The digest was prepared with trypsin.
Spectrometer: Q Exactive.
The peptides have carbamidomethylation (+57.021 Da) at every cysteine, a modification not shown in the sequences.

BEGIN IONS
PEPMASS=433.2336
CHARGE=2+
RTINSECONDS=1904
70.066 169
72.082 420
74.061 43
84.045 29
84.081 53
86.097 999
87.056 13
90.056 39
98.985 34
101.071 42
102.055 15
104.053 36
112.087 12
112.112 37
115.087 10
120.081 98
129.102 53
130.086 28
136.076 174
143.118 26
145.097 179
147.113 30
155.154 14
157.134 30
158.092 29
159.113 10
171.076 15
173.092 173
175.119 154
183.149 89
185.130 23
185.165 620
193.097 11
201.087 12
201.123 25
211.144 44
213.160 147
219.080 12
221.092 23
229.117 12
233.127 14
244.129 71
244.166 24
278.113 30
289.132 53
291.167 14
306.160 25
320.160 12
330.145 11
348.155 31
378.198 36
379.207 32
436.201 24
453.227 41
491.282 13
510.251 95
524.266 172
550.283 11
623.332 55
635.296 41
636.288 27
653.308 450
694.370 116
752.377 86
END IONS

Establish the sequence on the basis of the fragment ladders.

Precursor: m/z 433.2336; charge: 2+; neutral mass: 864.453 Da.

Starting from water plus a proton (19.018), the y series reads from the C-terminus:
y1 175.119: +156.101 = R
y2 306.160: +131.041 = M
y3 453.227: +147.067 = F
y4 524.266: +71.039 = A
y5 653.308: +129.042 = E
y6 752.377: +99.069 = V
What remains between the final y ion and the whole peptide (MH+)? 113.08 = L/I

Peptide matched to the spectrum: LVEAFMR, computed mass 864.453 Da. The mass differences alone cannot distinguish L from I.

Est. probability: 99%
Ion assignments:
175.119 y1
306.160 y2
453.227 y3
524.266 y4
653.308 y5
752.377 y6
213.160 b2
158.092 y1-NH3
289.132 y2-NH3
436.201 y3-NH3
635.296 y5-H2O
636.288 y5-NH3
185.165 a2
201.087 EA internal
201.123 VE-CO internal
229.117 VE internal
330.145 EAF-H2O internal
348.155 EAF internal
72.082 Imm-V
84.045 Imm-E-H2O
86.097 Imm-L/I
102.055 Imm-E
104.053 Imm-M
112.087 Imm-R-NH3
120.081 Imm-F
Likely also present: TAAIMGFR (2+), giving b2 173.092, b3 244.129, y3 379.207, y4 510.251, y5 623.332, y6 694.370